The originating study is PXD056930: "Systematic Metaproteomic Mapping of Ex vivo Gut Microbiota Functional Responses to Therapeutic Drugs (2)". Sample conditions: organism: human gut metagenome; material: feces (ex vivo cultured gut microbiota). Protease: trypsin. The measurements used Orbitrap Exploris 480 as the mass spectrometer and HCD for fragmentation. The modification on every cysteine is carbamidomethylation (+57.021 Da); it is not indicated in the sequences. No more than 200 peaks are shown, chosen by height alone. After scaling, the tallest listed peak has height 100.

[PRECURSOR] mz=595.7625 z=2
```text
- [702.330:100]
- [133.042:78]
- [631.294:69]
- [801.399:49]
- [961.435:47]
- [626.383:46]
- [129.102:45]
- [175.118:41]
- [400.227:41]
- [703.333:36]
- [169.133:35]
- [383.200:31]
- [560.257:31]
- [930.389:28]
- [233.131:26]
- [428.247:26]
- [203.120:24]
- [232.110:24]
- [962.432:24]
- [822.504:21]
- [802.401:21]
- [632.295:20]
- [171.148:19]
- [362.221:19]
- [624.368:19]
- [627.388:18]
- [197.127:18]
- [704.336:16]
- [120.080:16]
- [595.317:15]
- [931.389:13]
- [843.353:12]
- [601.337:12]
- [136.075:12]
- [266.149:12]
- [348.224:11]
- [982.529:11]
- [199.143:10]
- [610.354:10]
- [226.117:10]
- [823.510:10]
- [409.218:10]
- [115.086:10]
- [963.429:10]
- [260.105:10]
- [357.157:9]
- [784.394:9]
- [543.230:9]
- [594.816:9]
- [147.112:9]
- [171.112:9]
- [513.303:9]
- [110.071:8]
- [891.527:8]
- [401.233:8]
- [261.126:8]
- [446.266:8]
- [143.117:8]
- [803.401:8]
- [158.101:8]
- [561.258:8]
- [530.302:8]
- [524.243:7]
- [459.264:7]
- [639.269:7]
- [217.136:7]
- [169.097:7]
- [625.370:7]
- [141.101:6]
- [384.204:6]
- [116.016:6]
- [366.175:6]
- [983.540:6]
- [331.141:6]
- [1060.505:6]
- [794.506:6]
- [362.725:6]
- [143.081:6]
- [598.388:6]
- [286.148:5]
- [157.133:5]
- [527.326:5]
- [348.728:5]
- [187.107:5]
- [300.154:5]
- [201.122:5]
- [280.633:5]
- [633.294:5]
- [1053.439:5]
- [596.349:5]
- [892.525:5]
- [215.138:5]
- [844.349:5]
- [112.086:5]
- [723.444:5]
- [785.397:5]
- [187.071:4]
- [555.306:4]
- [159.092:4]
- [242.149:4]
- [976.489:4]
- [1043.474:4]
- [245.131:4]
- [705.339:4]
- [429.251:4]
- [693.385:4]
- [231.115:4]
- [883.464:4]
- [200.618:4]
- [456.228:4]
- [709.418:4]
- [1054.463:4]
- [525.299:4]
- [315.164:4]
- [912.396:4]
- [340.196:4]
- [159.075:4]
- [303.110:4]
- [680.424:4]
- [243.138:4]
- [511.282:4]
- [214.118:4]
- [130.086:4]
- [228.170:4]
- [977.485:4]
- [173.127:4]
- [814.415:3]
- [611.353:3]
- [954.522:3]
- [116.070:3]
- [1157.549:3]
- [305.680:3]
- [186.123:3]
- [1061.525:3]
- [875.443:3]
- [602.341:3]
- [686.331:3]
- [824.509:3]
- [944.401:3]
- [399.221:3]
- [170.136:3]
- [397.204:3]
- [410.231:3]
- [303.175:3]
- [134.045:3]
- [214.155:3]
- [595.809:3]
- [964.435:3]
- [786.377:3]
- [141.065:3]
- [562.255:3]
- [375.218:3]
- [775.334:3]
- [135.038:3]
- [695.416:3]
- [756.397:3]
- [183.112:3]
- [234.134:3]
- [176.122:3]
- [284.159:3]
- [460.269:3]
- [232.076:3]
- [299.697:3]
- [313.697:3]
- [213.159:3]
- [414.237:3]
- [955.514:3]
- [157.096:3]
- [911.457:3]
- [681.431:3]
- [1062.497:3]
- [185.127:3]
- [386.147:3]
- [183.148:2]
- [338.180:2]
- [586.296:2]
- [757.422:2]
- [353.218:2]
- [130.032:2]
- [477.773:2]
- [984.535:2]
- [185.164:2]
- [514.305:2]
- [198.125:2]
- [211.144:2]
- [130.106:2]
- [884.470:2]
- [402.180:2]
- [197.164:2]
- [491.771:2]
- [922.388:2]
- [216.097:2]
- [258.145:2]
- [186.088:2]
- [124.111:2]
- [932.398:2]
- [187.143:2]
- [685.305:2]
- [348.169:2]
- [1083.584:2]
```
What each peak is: y1 at 175.118, y3 at 409.218, y4 at 524.243, y5 at 639.269, y7 at 843.353, y8 at 930.389, y9 at 1043.474, b2 at 261.126, b2-CH4SO at 197.127, b3-CH4SO at 284.159, a2 at 233.131, immonium R-NH3 at 112.086, immonium F at 120.080, y1 M+1 at 176.122, a2 M+1 at 234.134, y7 M+1 at 844.349, y8 M+1 at 931.389, y8 M+2 at 932.398
Best match: M[+15.9949]LSGFDDSFR 55% or M[+15.9949]LSGFDDAYR 25%
More than one sequence is compatible with the scan.